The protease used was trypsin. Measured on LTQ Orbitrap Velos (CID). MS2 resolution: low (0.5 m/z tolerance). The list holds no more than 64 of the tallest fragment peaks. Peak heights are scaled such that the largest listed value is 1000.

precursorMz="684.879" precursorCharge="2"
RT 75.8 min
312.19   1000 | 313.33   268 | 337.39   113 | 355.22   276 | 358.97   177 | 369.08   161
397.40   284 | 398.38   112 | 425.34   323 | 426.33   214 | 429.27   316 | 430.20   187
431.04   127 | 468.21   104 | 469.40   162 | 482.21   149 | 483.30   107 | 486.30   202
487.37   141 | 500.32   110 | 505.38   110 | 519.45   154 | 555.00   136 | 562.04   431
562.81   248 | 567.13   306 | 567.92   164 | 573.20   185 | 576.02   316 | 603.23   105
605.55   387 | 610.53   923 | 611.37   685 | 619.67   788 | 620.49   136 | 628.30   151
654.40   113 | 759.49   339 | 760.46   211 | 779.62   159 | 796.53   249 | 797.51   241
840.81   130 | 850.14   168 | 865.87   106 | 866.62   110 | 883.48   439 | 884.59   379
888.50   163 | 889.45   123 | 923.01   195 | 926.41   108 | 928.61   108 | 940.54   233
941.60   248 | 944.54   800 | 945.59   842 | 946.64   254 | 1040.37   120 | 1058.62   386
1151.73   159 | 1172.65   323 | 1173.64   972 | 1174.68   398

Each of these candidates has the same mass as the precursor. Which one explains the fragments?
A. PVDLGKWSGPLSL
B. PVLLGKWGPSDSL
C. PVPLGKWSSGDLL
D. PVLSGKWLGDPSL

Option A. b and y ions that find a matching peak: 17 for A, 7 for B, 6 for C and 7 for D.

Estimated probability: 99%
Annotation: 312.19: b3 | 944.54: y9 | 883.48: b8 | 759.49: y7 | 1172.65: y11 | 425.34: b4 | 576.02: b11 2+ | 429.27: y4 | 796.53: b7 | 940.54: b9 | 760.46: y7 iso1 | 486.30: y5 | 482.21: b5